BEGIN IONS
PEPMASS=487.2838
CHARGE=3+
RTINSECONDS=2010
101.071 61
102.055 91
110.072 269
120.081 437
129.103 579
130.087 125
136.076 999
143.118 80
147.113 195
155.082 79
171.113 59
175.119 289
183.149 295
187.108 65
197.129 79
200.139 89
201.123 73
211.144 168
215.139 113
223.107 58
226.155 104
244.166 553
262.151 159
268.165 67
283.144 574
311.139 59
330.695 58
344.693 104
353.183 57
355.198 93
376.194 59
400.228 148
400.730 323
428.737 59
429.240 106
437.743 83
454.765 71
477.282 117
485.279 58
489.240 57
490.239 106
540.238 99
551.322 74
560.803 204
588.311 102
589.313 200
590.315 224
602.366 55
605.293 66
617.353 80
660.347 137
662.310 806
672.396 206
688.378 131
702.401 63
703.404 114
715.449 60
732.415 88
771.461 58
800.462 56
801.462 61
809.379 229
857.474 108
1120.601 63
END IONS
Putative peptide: KPLPDHVSIVEPK selected as M+1
Probability correct: 90%
Modified residues: none
Calculated monoisotopic mass: 1457.8242 Da
Backbone bonds with an ion: 9 of 12
Ion assignments: immonium E (102.055); immonium H (110.072); y1-H2O (129.103); y1-NH3 (130.087); y1 (147.113); y3^2+ (187.108); b2 (226.155); y2 (244.166); b6^2+ (344.693); y3-H2O (355.198); b8-H2O^2+ (428.737); b8-H2O^2+ iso1 (429.240); b8^2+ (437.743); y8^2+ (454.765); b9-H2O^2+ (485.279); b5 (551.322); y10^2+ (560.803); y6 (672.396); b6 (688.378); y7 (771.461); y10 (1120.601)

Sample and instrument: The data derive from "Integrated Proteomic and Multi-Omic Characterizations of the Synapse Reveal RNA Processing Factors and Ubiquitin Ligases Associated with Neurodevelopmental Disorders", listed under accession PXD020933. Species in the dataset: Homo sapiens and Mus musculus. Experimental condition: strain: hiPSC-derived induced neurons; material: induced neurons; time: 3 weeks; extract: postsynaptic density fraction. Protease: trypsin. MS instrument: Q Exactive | fragmentation: HCD.